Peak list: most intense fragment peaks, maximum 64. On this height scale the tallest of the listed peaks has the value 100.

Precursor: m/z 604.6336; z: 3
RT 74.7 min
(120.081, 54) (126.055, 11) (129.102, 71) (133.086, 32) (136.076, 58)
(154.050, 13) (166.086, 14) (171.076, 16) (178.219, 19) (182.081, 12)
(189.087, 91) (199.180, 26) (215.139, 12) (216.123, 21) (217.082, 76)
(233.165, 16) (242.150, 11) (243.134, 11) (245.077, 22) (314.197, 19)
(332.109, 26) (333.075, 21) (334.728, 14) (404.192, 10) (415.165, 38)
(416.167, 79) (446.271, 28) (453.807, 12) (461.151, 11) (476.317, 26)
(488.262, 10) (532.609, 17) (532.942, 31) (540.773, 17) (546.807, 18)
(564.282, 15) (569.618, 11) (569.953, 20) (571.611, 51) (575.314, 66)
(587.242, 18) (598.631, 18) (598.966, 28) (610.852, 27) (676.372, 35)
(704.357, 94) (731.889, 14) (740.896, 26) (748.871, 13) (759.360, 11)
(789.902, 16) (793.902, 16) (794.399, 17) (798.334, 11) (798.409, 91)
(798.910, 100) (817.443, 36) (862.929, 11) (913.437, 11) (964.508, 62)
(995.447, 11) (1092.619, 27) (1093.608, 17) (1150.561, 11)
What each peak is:
446.271 → y4
575.314 → y5
704.357 → y6
817.443 → y7
964.508 → y8
546.807 → y9^2+
610.852 → y10^2+
676.372 → y11^2+
740.896 → y12^2+
798.409 → y13^2+
532.609 → y13^3+
862.929 → y14^2+
217.082 → b2
332.109 → b3
461.151 → b4
995.447 → b8
731.889 → y12-H2O^2+
789.902 → y13-NH3^2+
189.087 → a2
598.631 → precursor-H2O^3+
215.139 → internal LE-CO
243.134 → internal LE
245.077 → internal ED
120.081 → Imm-F
532.942 → y13^3+ 13C
598.966 → precursor-H2O^3+ 13C
798.910 → y13^2+ 13C
Candidate: SEDEMKKFLEEATRV, 0.99
Modified residues: none | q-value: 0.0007 | From protein: Carbamoyl-phosphate synthase [ammonia], mitochondrial (CPS1, P31327)

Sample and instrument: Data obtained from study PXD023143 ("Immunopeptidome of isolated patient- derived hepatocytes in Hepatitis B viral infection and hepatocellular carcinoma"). The biological material was derived from Homo sapiens. Conditions of this sample: extract: HLA-I bound peptides (immunoprecipitation). The workflow contained no protease digestion step. Which instrument and fragmentation? Orbitrap Fusion Lumos and HCD.